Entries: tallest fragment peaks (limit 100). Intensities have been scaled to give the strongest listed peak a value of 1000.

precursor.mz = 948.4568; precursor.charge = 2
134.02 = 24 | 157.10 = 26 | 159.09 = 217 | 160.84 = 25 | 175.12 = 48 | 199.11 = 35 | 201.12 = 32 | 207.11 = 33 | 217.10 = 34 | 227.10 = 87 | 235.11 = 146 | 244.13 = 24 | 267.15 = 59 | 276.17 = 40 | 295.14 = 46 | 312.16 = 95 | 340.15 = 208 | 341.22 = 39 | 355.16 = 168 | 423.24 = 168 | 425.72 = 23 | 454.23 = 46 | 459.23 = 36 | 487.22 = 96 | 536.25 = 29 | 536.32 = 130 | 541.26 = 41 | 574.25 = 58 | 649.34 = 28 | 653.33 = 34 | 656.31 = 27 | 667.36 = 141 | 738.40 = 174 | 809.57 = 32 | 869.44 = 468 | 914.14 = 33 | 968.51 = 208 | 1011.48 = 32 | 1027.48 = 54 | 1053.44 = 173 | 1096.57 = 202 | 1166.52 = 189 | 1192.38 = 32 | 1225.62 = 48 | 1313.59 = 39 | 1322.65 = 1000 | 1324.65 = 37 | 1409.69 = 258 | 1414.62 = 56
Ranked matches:
1. [Gln->pyro-Glu]-QEVFSPEQVMAMLFTR (prob. 99%)
Calculated mass: 1894.8957 Da; Mass error: +1.7 ppm; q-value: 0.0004; Neutral mass: 1894.899 Da
Ions assigned: 1322.65 y11 | 869.44 y7 | 1409.69 y12 | 340.15 b3 | 968.51 y8 | 1096.57 y9 | 738.40 y6 | 423.24 y3 | 355.16 internal PEQ | 235.11 internal FS | 667.36 y5 | 536.32 y4 | 487.22 b4 | 312.16 a3 | 227.10 internal PE | 574.25 b5 | 1027.48 b9 | 175.12 y1 | 1225.62 y10 | 454.23 internal PEQV | 276.17 y2 | 199.11 internal PE-CO | 653.33 y11-NH3(2+) | 217.10 internal FS-H2O | 207.11 internal FS-CO

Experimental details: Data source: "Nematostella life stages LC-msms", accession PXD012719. The material is from Nematostella vectensis. Protein digestion was performed with trypsin. MS/MS acquired on Q Exactive. Note that fragments of known charge are reported as if singly charged.